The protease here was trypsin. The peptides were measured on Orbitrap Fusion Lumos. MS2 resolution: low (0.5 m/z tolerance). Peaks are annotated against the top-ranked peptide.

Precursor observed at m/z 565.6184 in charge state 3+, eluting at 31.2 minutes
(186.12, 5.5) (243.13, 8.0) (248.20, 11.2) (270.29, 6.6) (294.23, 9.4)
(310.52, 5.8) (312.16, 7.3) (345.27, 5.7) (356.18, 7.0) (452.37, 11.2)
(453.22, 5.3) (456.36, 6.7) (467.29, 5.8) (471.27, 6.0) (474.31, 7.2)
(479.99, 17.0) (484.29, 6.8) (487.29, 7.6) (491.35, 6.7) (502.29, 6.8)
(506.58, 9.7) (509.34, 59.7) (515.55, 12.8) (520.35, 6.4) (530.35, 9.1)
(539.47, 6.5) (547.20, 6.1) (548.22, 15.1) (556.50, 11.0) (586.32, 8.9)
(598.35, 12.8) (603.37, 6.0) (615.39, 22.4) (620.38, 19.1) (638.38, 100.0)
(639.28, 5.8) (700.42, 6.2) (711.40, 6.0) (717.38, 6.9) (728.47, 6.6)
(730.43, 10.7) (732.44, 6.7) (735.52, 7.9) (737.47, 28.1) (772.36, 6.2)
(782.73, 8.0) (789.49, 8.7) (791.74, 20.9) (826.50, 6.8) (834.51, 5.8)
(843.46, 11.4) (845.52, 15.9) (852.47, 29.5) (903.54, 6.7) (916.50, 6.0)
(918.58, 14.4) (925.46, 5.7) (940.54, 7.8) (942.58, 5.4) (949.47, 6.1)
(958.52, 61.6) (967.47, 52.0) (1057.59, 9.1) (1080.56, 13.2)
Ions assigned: y2+ = 248.20; y4+ = 452.37; a4+ = 456.36; b4-NH3+ = 467.29; b8++ = 479.99; y5-H2O+ = 491.35; y5+ = 509.34; b9-H2O++ = 520.35; b5-NH3+ = 598.35; b5+ = 615.39; y6-H2O+ = 620.38; y6+ = 638.38; y6+ isotope = 639.28; b6-NH3+ = 711.40; b6+ = 728.47; y7+ = 737.47; y14++ = 791.74; b7-NH3+ = 826.50; b7+ = 843.46; y8+ = 852.47; b8-H2O+ = 940.54; y9-H2O+ = 949.47; b8+ = 958.52; y9+ = 967.47; b9+ = 1057.59; y10+ = 1080.56
Suggested sequence: IKNQMLDDVEGGFTK - firm
Modifications: none
Calculated mass: 1693.8345 Da
Error: -0.7 ppm
Intensity explained: 64%
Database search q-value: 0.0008
Neutral mass: 1693.833 Da